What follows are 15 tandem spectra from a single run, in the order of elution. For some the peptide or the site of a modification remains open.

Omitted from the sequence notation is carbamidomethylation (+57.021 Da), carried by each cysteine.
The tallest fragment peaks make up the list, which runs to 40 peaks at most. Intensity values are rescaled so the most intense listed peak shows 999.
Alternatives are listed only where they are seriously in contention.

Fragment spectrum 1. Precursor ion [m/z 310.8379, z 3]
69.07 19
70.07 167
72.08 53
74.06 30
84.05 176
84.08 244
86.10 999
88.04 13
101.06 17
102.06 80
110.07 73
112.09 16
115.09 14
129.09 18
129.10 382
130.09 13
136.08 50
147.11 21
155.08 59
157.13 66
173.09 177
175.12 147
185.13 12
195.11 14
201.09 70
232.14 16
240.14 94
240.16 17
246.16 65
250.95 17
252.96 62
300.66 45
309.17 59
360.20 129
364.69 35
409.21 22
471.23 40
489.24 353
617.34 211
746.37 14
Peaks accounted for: 175.12 -> y1 +R, 246.16 -> y2 +A, 360.20 -> y3 +N, 489.24 -> y4 +E, 617.34 -> y5 +K, 309.17 -> y5²⁺, 746.37 -> y6 +E, 409.21 -> y7²⁺ +A, 185.13 -> b2 +LA, 471.23 -> y4-H2O, 300.66 -> y5-NH3²⁺, 364.69 -> y6-H2O²⁺, 157.13 -> a2, 173.09 -> AE-CO internal, 201.09 -> AE internal, 84.05 -> E-H2O immonium, 84.08 -> K-NH3 immonium, 86.10 -> L/I immonium, 102.06 -> E immonium, 112.09 -> R-NH3 immonium
Proposed peptide: LAEKENAR
Confidence: 0.99
Lower-ranked matches: n/a
Chemical formula: C38H67N13O14
Backbone bonds with an ion: 7 of 7
Measured neutral mass: 929.492 Da

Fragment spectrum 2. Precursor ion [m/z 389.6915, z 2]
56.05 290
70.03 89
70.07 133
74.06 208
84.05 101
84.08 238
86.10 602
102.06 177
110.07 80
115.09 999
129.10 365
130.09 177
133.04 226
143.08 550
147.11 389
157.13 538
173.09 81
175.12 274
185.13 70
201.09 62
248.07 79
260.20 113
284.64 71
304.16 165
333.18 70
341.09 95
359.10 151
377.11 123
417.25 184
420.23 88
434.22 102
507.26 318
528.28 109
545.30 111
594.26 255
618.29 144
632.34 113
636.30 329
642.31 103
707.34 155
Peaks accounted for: 147.11 -> y1 +K, 260.20 -> y2 +I, 420.23 -> y3 +C, 507.26 -> y4 +S, 636.30 -> y5 +E, 707.34 -> y6 +A, 143.08 -> b2 +AA, 129.10 -> y1-H2O, 130.09 -> y1-NH3, 618.29 -> y5-H2O, 115.09 -> a2, 173.09 -> AE-CO internal, 201.09 -> AE internal, 248.07 -> SC internal, 359.10 -> ESC-H2O internal, 377.11 -> ESC internal, 84.05 -> E-H2O immonium, 84.08 -> K-NH3 immonium, 86.10 -> L/I immonium, 102.06 -> E immonium, 133.04 -> C(cam) immonium
Proposed peptide: AAESCIK
Confidence: 0.99
Lower-ranked matches: n/a
Chemical formula: C31H55N9O12S
Backbone bonds with an ion: 6 of 6
Measured neutral mass: 777.368 Da

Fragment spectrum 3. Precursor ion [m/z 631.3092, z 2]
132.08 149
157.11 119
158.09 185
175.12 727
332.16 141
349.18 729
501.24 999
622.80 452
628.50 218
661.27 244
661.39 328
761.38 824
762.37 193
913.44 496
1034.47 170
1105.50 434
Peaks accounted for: 175.12 -> y1 +R, 349.18 -> y3 +SS, 761.38 -> y7, 1034.47 -> y10 +SGE, 1105.50 -> y11 +A, 501.24 -> b5, 913.44 -> b9, 157.11 -> y1-H2O, 158.09 -> y1-NH3, 332.16 -> y3-NH3, 622.80 -> prec-NH3²⁺
Proposed peptide: RASGEPSVESSR
Confidence: 0.90
Lower-ranked matches: n/a
Chemical formula: C49H84N18O21
Backbone bonds with an ion: 5 of 11
Measured neutral mass: 1260.604 Da

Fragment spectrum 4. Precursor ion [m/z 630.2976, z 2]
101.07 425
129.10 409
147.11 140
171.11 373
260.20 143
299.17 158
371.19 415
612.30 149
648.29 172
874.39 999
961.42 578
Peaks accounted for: 648.29 -> y6, 874.39 -> y8 +PE, 961.42 -> y9 +S, 171.11 -> b2 +LG, 299.17 -> b3 +Q, 612.30 -> b6 +SPE, 101.07 -> Q immonium
Proposed peptide: LGQSPEGEEASR
Confidence: 0.90
Lower-ranked matches: n/a
Chemical formula: C50H82N16O22
Backbone bonds with an ion: 4 of 11
Measured neutral mass: 1258.581 Da

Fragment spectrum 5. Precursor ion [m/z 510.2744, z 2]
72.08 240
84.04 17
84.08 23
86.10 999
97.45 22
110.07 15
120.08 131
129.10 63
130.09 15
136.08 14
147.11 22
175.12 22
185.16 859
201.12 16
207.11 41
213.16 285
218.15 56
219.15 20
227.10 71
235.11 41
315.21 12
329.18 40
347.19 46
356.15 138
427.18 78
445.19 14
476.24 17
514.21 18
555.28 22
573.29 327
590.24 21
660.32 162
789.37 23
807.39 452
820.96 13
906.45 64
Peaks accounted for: 147.11 -> y1 +K, 218.15 -> y2 +A, 347.19 -> y3 +E, 476.24 -> y4 +E, 573.29 -> y5 +P, 660.32 -> y6 +S, 807.39 -> y7 +F, 906.45 -> y8 +V, 213.16 -> b2 +IV, 129.10 -> y1-H2O, 130.09 -> y1-NH3, 201.12 -> y2-NH3, 329.18 -> y3-H2O, 555.28 -> y5-H2O, 185.16 -> a2, 207.11 -> FS-CO internal, 227.10 -> PE internal, 235.11 -> FS internal, 356.15 -> PEE internal, 427.18 -> PEEA internal, 72.08 -> V immonium, 84.04 -> E-H2O immonium, 84.08 -> K-NH3 immonium, 86.10 -> L/I immonium, 120.08 -> F immonium
Proposed peptide: IVFSPEEAK
Confidence: 0.99
Lower-ranked matches: n/a
Chemical formula: C47H74N10O15
Backbone bonds with an ion: 8 of 8
Measured neutral mass: 1018.534 Da

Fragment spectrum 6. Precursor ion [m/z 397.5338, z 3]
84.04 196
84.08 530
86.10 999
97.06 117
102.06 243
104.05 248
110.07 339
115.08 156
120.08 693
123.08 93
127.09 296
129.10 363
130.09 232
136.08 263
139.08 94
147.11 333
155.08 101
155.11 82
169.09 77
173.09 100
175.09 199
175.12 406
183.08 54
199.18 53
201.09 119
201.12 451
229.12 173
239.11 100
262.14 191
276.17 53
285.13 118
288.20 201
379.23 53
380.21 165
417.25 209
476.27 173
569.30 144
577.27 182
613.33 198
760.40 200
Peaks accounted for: 147.11 -> y1 +K, 262.14 -> y2 +D, 476.27 -> y4 +TL, 613.33 -> y5 +H, 760.40 -> y6 +F, 229.12 -> b2 +VE, 129.10 -> y1-H2O, 130.09 -> y1-NH3, 201.12 -> a2, 173.09 -> EA-CO internal, 183.08 -> EA-H2O internal, 201.09 -> EA internal, 239.11 -> HT internal, 285.13 -> FH internal, 84.04 -> E-H2O immonium, 84.08 -> K-NH3 immonium, 86.10 -> L/I immonium, 102.06 -> E immonium, 104.05 -> M immonium, 110.07 -> H immonium, 120.08 -> F immonium
Proposed peptide: VEAMFHTLDK
Confidence: 0.99
Lower-ranked matches: n/a
Chemical formula: C53H83N13O16S
Backbone bonds with an ion: 6 of 9
Measured neutral mass: 1189.580 Da

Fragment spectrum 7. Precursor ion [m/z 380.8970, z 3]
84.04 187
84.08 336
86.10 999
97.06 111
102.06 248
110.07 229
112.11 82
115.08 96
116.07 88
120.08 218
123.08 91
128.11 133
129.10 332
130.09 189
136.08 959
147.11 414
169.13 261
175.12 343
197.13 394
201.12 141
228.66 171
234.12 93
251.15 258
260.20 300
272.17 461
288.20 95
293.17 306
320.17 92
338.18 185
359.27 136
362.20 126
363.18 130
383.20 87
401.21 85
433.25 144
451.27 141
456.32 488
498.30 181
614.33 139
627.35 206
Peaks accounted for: 147.11 -> y1 +K, 260.20 -> y2 +I, 359.27 -> y3 +V, 456.32 -> y4 +P, 228.66 -> y4²⁺, 251.15 -> b2 +LH, 338.18 -> b3 +S, 451.27 -> b4 +L, 614.33 -> b5 +Y, 129.10 -> y1-H2O, 130.09 -> y1-NH3, 320.17 -> b3-H2O, 433.25 -> b4-H2O, 169.13 -> PV-CO internal, 197.13 -> PV internal, 201.12 -> SL internal, 84.08 -> K-NH3 immonium, 86.10 -> L/I immonium, 110.07 -> H immonium, 136.08 -> Y immonium
Proposed peptide: LHSLYAPVIK
Confidence: 0.99
Lower-ranked matches: n/a
Chemical formula: C55H89N13O13
Backbone bonds with an ion: 8 of 9
Measured neutral mass: 1139.669 Da

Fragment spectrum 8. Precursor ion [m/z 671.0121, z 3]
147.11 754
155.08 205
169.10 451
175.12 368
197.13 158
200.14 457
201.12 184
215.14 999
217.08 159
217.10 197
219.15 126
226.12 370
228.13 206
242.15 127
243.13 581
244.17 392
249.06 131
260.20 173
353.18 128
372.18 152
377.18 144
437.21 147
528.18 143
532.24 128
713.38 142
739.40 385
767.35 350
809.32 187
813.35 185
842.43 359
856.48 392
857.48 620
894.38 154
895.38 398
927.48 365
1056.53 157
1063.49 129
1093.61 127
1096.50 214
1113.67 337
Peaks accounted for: 147.11 -> y1 +K, 260.20 -> y2 +L, 739.40 -> y6, 927.48 -> y8 +ST, 1056.53 -> y9 +E, 243.13 -> b2 +LE, 372.18 -> b3 +E, 713.38 -> b6 +VNK, 842.43 -> b7 +E, 215.14 -> a2
Proposed peptide: LEEVNKEIESTSTYQLK
Confidence: 0.99
Lower-ranked matches: n/a
Chemical formula: C87H143N21O33
Backbone bonds with an ion: 9 of 16
Measured neutral mass: 2010.014 Da

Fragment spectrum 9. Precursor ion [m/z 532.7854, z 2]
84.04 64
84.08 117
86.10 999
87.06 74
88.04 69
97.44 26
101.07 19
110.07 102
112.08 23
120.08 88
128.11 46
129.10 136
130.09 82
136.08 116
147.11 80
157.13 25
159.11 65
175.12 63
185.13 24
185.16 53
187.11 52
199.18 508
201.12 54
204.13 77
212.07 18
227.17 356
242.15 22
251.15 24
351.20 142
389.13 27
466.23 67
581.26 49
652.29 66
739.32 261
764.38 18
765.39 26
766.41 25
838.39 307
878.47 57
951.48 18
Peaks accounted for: 147.11 -> y1 +K, 204.13 -> y2 +G, 351.20 -> y3 +F, 466.23 -> y4 +D, 581.26 -> y5 +D, 652.29 -> y6 +A, 739.32 -> y7 +S, 838.39 -> y8 +V, 951.48 -> y9 +L, 227.17 -> b2 +LL, 129.10 -> y1-H2O, 130.09 -> y1-NH3, 187.11 -> y2-NH3, 199.18 -> a2, 389.13 -> SADD internal, 84.08 -> K-NH3 immonium, 86.10 -> L/I immonium, 88.04 -> D immonium, 120.08 -> F immonium
Proposed peptide: LLVSADDFGK
Confidence: 0.99
Lower-ranked matches: n/a
Chemical formula: C48H77N11O16
Backbone bonds with an ion: 9 of 9
Measured neutral mass: 1063.556 Da

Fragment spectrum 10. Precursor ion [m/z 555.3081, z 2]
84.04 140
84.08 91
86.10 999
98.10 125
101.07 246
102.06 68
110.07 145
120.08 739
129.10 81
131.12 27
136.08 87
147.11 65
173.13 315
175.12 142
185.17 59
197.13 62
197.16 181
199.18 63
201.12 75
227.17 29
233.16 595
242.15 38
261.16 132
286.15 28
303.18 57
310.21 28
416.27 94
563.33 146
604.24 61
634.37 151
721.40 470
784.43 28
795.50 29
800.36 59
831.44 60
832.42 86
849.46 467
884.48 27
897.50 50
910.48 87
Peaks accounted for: 175.12 -> y1 +R, 303.18 -> y2 +Q, 563.33 -> y4 +FL, 634.37 -> y5 +A, 721.40 -> y6 +S, 849.46 -> y7 +Q, 261.16 -> b2 +FL, 286.15 -> y2-NH3, 831.44 -> y7-H2O, 233.16 -> a2, 242.15 -> LQ internal, 84.04 -> Q-NH3 immonium, 86.10 -> L/I immonium, 101.07 -> Q immonium, 120.08 -> F immonium
Proposed peptide: FLQSAFLQR
Confidence: 0.99
Lower-ranked matches: n/a
Chemical formula: C52H80N14O13
Backbone bonds with an ion: 6 of 8
Measured neutral mass: 1108.602 Da

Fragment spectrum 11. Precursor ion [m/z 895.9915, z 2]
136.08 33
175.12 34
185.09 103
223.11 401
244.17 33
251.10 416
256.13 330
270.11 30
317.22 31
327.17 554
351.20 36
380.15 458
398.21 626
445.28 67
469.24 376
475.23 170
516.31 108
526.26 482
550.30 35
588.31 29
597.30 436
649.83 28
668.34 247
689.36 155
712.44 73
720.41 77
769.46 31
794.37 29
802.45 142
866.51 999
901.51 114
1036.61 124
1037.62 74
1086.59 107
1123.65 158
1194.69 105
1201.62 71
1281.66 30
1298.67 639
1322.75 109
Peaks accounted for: 317.22 -> y3 +GLK, 445.28 -> y4 +Q, 516.31 -> y5 +A, 712.44 -> y7 +PV, 769.46 -> y8 +G, 866.51 -> y9 +P, 1036.61 -> y11 +GL, 1123.65 -> y12 +S, 1194.69 -> y13 +A, 1322.75 -> y15 +GA, 185.09 -> b2 +[+42.0106]-AA, 256.13 -> b3 +A, 327.17 -> b4 +A, 398.21 -> b5 +A, 469.24 -> b6 +A, 526.26 -> b7 +G, 597.30 -> b8 +A, 668.34 -> b9 +A, 794.37 -> b11-H2O, 550.30 -> PGPVAQ internal
Proposed peptide: [+42.0106]-AAAAAAGAASGLPGPVAQGLK
Confidence: 0.99
Lower-ranked matches: n/a
Chemical formula: C78H131N23O25
Backbone bonds with an ion: 15 of 20
Measured neutral mass: 1789.968 Da

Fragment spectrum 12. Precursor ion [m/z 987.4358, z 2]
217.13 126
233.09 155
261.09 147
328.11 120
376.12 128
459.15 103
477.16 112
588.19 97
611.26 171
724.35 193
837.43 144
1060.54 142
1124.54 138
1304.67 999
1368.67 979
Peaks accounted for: 611.26 -> y5, 724.35 -> y6 +L, 837.43 -> y7 +L, 1124.54 -> y10 +SAE, 1368.67 -> y12 +PF, 261.09 -> b2 +ME, 376.12 -> b3 +D, 477.16 -> b4 +T, 1060.54 -> y10-CH4SO, 1304.67 -> y12-CH4SO, 459.15 -> b4-H2O, 588.19 -> b5-H2O, 233.09 -> a2
Proposed peptide: MEDTEPFSAELLSAM[+15.9949]MR
Confidence: 0.50
Lower-ranked matches: MEDTEPFSAELLSAMM[+15.9949]R [0.50]
Measured neutral mass: 1972.857 Da

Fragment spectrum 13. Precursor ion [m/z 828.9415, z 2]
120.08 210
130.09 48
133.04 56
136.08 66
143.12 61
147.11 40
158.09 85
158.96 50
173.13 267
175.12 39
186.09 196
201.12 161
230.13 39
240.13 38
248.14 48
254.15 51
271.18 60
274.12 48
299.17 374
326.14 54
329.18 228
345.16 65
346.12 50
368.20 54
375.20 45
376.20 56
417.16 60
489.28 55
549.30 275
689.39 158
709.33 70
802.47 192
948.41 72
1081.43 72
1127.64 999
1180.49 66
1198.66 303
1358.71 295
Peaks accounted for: 175.12 -> y1 +R, 376.20 -> y3 +NS, 489.28 -> y4 +I, 689.39 -> y6 +SL, 802.47 -> y7 +I, 1127.64 -> y10 +PEV, 1198.66 -> y11 +A, 1358.71 -> y12 +C, 186.09 -> b2 +NA, 299.17 -> b3 +L, 158.09 -> a2, 271.18 -> a3, 173.13 -> IS-CO internal, 201.12 -> IS internal, 274.12 -> LC internal, 345.16 -> ALC internal, 133.04 -> C(cam) immonium
Proposed peptide: NALCAPEVISLINSR
Confidence: 0.99
Lower-ranked matches: n/a
Chemical formula: C70H121N21O23S
Backbone bonds with an ion: 9 of 14
Measured neutral mass: 1655.868 Da

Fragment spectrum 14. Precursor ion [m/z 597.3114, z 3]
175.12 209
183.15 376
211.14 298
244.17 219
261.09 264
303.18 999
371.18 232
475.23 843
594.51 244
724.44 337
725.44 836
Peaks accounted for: 175.12 -> y1 +R, 303.18 -> y2 +Q, 475.23 -> y4 +GD, 261.09 -> b2 +ME, 183.15 -> LP-CO internal, 211.14 -> LP internal
Proposed peptide: MELPIISSAM[+15.9949]LIGDQR
Confidence: 0.90
Lower-ranked matches: n/a
Chemical formula: C76H132N20O25S2
Backbone bonds with an ion: 4 of 15
Measured neutral mass: 1788.912 Da

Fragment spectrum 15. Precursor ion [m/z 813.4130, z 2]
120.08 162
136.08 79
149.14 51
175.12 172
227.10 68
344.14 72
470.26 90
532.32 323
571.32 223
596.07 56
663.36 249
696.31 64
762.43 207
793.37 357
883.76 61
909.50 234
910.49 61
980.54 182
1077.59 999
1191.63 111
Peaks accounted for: 175.12 -> y1 +R, 532.32 -> y4 +PFL, 663.36 -> y5 +M, 762.43 -> y6 +V, 909.50 -> y7 +F, 980.54 -> y8 +A, 1077.59 -> y9 +P, 1191.63 -> y10 +N, 120.08 -> F immonium
Proposed peptide: LSSM[+15.9949]NPAFVMPFLR
Confidence: 0.99
Lower-ranked matches: n/a
Chemical formula: C74H116N18O19S2
Backbone bonds with an ion: 8 of 13
Measured neutral mass: 1624.811 Da

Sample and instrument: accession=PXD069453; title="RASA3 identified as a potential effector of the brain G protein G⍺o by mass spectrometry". The sample was prepared from Mus musculus. The sample: material: whole brain lysate immunoprecipitate; treatment: anti-Gαo IP, GTPγS; dose: 100 µM nucleotide; extract: gel plug in-gel tryptic digest. The digest was prepared with trypsin. Recorded on Q Exactive Plus.